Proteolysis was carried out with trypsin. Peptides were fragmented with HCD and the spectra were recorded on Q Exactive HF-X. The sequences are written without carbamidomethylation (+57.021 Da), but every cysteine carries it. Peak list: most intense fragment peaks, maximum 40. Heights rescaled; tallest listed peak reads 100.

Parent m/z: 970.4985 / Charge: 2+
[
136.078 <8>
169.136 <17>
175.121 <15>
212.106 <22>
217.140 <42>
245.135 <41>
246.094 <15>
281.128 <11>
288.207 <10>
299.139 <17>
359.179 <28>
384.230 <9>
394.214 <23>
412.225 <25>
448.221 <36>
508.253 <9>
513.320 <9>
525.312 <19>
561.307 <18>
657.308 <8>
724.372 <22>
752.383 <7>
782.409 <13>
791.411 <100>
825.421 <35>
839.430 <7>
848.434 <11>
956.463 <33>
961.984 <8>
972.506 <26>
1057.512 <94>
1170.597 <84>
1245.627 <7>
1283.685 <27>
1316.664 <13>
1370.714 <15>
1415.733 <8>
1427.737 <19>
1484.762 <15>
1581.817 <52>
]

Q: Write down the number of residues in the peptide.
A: Residues: 18.

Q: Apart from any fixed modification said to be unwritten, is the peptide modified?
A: Negative.

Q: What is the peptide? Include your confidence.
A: IMNPGGSIITMTYIGSER
Match probability: 99%

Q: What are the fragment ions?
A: [(136.078, "Imm-Y"), (175.121, "y1+"), (212.106, "int(NP)"), (217.140, "a2+"), (245.135, "b2+"), (246.094, "int(MN)"), (299.139, "int(PGGS)"), (359.179, "b3+"), (412.225, "int(PGGSI)"), (448.221, "y4+"), (525.312, "int(PGGSII)"), (561.307, "y5+"), (657.308, "b7+"), (724.372, "y6+"), (752.383, "b8-H2O+"), (782.409, "y15-H2O++"), (791.411, "y15++"), (825.421, "y7+"), (839.430, "y16-H2O++"), (848.434, "y16++"), (956.463, "y8+"), (961.984, "prec-NH3++"), (1057.512, "y9+"), (1170.597, "y10+"), (1283.685, "y11+"), (1370.714, "y12+"), (1427.737, "y13+"), (1484.762, "y14+"), (1581.817, "y15+")]

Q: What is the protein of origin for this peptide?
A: Enoyl-[acyl-carrier-protein] reductase [NADH] (fabI, A0AAW9JY40, Carnobacterium maltaromaticum), residues 132 to 149.

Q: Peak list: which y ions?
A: y1, y4, y5, y6, y7, y8, y9, y10, y11, y12, y13, y14, y15 and y16.

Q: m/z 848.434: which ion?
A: Ion: y16++. m/z: 848.434. Corresponds to the last 16 residues (NPGGSIITMTYIGSER), charge 2+.

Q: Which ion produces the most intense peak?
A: That's y15++ at m/z 791.411, in other words the last 15 residues (PGGSIITMTYIGSER), charge 2+.